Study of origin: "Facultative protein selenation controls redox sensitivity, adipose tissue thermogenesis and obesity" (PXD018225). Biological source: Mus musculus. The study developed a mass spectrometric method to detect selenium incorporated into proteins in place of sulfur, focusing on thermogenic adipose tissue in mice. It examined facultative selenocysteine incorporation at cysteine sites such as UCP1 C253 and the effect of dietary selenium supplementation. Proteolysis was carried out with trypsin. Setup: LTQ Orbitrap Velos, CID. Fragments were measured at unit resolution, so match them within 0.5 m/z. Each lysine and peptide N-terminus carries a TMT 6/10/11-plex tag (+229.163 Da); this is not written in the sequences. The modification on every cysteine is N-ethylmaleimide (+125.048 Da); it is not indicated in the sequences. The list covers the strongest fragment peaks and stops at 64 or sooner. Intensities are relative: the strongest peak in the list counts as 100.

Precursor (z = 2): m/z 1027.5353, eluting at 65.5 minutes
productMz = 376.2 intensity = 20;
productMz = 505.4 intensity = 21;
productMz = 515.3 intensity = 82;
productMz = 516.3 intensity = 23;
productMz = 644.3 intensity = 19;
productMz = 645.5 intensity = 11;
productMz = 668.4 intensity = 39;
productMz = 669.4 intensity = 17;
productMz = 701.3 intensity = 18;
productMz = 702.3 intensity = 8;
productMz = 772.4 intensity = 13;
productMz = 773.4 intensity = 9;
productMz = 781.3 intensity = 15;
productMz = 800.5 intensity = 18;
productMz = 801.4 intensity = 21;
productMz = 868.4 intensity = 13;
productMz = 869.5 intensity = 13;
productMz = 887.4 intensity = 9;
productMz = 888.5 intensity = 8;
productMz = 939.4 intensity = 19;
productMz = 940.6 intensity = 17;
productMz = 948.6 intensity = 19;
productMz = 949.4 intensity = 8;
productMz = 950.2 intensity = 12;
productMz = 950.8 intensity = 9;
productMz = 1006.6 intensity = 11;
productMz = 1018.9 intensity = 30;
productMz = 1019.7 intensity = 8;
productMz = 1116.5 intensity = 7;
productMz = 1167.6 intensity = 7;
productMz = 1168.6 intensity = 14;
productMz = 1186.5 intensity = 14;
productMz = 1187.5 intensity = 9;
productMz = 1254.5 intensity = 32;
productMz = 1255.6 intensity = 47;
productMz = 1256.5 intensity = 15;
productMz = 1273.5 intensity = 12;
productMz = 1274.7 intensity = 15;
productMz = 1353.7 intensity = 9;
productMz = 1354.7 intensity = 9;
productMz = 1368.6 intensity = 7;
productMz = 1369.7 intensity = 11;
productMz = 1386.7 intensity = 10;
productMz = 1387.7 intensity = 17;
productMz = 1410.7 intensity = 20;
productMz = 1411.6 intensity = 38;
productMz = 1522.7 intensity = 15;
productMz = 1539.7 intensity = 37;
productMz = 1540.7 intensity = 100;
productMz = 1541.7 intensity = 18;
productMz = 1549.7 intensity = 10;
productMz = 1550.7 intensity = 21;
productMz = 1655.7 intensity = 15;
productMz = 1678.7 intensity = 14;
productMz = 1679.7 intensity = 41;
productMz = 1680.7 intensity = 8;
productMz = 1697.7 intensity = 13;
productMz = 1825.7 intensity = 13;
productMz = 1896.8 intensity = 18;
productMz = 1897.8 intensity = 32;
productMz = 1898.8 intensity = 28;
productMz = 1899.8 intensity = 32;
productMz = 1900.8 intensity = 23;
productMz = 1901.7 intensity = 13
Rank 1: GLDEGVSCASLYEK, probability 99%
Modifications: only the fixed ones | Monoisotopic mass: 2053.0444 Da | Explained intensity: 52% | Backbone bonds with an ion: 11 of 13 | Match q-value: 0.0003 | Observed mass: 2053.056 Da
Ions assigned: 376.2 -> y1 | 505.4 -> y2 | 515.3 -> b3 | 516.3 -> b3 M+1 | 644.3 -> b4 | 645.5 -> b4 M+1 | 668.4 -> y3 | 669.4 -> y3 M+1 | 701.3 -> b5 | 702.3 -> b5 M+1 | 772.4 -> a6 | 781.3 -> y4 | 800.5 -> b6 | 868.4 -> y5 | 887.4 -> b7 | 939.4 -> y6 | 1018.9 -> prec-H2O(2+) | 1167.6 -> y7 | 1168.6 -> b9-H2O | 1186.5 -> b9 | 1187.5 -> b9 M+1 | 1254.5 -> y8 | 1255.6 -> b10-H2O | 1256.5 -> b10-H2O M+1 | 1273.5 -> b10 | 1353.7 -> y9 | 1368.6 -> b11-H2O | 1386.7 -> b11 | 1410.7 -> y10 | 1522.7 -> y11-NH3 | 1539.7 -> y11 | 1549.7 -> b12 | 1678.7 -> b13